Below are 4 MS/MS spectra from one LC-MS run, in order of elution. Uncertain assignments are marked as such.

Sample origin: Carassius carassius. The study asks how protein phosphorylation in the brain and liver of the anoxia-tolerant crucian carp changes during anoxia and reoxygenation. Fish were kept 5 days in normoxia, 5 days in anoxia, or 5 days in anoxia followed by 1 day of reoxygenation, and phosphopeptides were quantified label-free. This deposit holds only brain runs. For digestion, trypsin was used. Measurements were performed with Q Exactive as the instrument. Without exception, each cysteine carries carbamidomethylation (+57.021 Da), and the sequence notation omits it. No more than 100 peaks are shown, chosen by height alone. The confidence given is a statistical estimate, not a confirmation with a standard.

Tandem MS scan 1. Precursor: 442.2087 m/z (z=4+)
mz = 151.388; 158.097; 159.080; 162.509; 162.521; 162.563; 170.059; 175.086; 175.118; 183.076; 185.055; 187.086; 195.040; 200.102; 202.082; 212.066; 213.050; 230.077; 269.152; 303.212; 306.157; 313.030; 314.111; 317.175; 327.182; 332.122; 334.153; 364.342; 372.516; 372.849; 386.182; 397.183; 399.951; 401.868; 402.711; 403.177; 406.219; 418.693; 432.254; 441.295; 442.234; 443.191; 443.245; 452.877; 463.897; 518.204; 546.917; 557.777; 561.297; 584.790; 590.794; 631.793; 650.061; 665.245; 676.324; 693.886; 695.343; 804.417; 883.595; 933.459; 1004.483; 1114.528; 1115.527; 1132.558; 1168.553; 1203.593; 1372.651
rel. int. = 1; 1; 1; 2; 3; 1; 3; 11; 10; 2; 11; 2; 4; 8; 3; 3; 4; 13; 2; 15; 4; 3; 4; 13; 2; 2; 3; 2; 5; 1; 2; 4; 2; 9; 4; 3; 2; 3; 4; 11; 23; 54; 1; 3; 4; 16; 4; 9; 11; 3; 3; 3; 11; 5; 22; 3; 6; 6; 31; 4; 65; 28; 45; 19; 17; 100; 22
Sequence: DNFWAQAEKDEEKR [99%]
Precursor mass error: -0.6 ppm | Precursor neutral mass: 1764.806 Da
Peak labels: y1 +R 175.118, y2 +K 303.212, y3 +E 432.254, y4 +E 561.297, y5 +D 676.324, y6 +K 804.417, y6++ 402.711, y7 +E 933.459, y9 +QA 1132.558, y10 +A 1203.593, y10+++ 401.868, y11++ +W 695.343, y11+++ 463.897, b2 +DN 230.077, y9-NH3 1115.527, y9-H2O++ 557.777, y11-NH3 1372.651, b2-H2O 212.066, b2-NH3 213.050, a2 202.082, int. AQ 200.102, int. FW-CO 306.157, int. FW 334.153, int. WAQ 386.182

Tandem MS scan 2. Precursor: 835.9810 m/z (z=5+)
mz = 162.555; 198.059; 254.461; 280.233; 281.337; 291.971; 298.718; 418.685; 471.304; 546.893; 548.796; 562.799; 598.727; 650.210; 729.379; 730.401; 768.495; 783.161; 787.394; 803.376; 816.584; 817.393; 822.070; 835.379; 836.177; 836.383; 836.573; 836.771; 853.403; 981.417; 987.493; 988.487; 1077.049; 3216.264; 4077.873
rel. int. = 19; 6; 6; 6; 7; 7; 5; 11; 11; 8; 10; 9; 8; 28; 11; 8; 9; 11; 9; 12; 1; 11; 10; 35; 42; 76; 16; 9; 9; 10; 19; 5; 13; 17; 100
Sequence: LGPGEKYELHAGTEST[Phospho]PSVVVHVCESDTEEEEEARPK [15%]; or LGPGEKYELHAGTESTPSVVVHVCES[Phospho]DTEEEEEARPK [10%]; or LGPGEKYELHAGTESTPS[Phospho]VVVHVCESDTEEEEEARPK [10%]; or LGPGEKYELHAGTES[Phospho]TPSVVVHVCESDTEEEEEARPK [10%]
Precursor neutral mass: 4174.869 Da
Peak labels, taking the likeliest candidate: y4 471.304, y6 +EE 729.379, y8 +EE 987.493, b10++ 562.799

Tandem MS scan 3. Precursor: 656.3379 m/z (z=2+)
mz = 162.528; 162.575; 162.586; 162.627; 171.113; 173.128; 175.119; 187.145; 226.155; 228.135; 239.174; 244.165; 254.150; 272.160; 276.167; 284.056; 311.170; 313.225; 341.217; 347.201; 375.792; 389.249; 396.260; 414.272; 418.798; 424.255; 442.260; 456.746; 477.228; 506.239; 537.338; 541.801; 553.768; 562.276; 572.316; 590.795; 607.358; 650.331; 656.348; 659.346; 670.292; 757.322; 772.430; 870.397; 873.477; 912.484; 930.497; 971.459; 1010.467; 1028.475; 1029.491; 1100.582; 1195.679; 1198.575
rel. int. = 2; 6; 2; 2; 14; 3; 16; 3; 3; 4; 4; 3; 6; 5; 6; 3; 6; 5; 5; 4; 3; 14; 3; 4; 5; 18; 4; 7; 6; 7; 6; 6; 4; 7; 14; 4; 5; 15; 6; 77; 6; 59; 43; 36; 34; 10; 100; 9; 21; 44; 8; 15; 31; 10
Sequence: LGLGTLSNS[Phospho]LTR [99%]
Precursor mass error: +1.3 ppm | Precursor neutral mass: 1310.661 Da
Peak labels: y1 +R 175.119, y2 +T 276.167, y3 +L 389.249, y5 +NS[Phospho] 670.292, y6 +S 757.322, y7 +L 870.397, y8 +T 971.459, y9 +G 1028.475, y11 +GL 1198.575, b2 +LG 171.113, b4 +LG 341.217, b5 +T 442.260, y5-H3PO4 572.316, y6-H3PO4 659.346, y7-H3PO4 772.430, y8-H3PO4 873.477, y8-H2O++ 477.228, y9-H3PO4 930.497, y9-H2O 1010.467, y10-H2O++ 562.276, y11-H3PO4 1100.582, y11-H2O++ 590.795, b5-H2O 424.255, b6-H2O 537.338, a4 313.225, a5 414.272, p-H3PO4++ 607.358, int. GLG 228.135, int. LGT-H2O 254.150, int. LGT 272.160

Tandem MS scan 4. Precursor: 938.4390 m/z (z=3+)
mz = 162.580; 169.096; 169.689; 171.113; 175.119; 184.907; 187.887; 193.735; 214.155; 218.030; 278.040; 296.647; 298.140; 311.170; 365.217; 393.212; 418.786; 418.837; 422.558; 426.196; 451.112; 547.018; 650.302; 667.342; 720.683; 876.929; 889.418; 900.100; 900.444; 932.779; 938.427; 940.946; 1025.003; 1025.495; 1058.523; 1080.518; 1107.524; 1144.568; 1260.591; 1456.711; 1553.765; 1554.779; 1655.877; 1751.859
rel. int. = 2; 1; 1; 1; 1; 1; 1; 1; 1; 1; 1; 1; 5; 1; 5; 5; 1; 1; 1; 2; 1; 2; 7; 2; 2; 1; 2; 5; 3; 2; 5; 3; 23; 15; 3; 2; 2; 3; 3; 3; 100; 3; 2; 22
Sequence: QLS[Phospho]VEQPAEPTPPVSDSGDKYSVFR [90%]
Precursor mass error: -0.2 ppm | Precursor neutral mass: 2812.295 Da
Peak labels: y1 +R 175.119, y9 1058.523, y11 +SD 1260.591, y13 +PV 1456.711, y14 +P 1553.765, y16 +PT 1751.859, y19++ +PAE 1025.003, y20-NH3++ 1080.518, b3-H3PO4 311.170, b6-H3PO4 667.342, a2 214.155, int. PA 169.096, int. PAE 298.140, int. PTPP 393.212, int. EQPA 426.196, y14 isotope 1554.779